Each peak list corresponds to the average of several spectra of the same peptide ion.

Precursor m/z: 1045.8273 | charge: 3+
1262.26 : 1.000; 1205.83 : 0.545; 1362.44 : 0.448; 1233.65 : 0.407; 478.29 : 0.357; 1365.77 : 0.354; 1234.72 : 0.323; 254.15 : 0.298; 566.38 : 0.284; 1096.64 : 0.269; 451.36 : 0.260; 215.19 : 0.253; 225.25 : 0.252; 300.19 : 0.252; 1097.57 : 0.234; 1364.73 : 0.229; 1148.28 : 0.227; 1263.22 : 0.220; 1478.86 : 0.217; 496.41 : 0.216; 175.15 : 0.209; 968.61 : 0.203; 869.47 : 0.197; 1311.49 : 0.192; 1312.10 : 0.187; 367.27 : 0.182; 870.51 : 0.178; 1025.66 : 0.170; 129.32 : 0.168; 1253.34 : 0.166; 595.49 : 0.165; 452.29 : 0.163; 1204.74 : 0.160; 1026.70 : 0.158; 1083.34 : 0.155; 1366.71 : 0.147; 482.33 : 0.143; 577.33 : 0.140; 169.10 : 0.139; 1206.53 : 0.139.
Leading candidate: ELGLTVLDEDDNETLLMHN(deam)ITSDDIYR
Probability correct: 75%
Also possible: ELGLTVLDEDDN(deam)ETLLMHNITSDDIYR, probability 20%
The fragments leave the site open.
What each peak is (best match): 175.15 y1, 215.19 a2, 225.25 b2-H2O, 300.19 b3, 451.36 y3, 496.41 b5-H2O, 566.38 y4, 595.49 b6-H2O, 869.47 y7, 968.61 y16++, 1097.57 y9, 1148.28 y19++, 1205.83 y20++, 1253.34 y21-H2O++, 1262.26 y21++, 1311.49 y22++, 1362.44 y23++, 1365.77 y11, 1366.71 y11 M+1, 1478.86 y12

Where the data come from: The specimen is from Zea mays. Precursors were fragmented using HCD. MS2 resolution: low (0.5 m/z tolerance).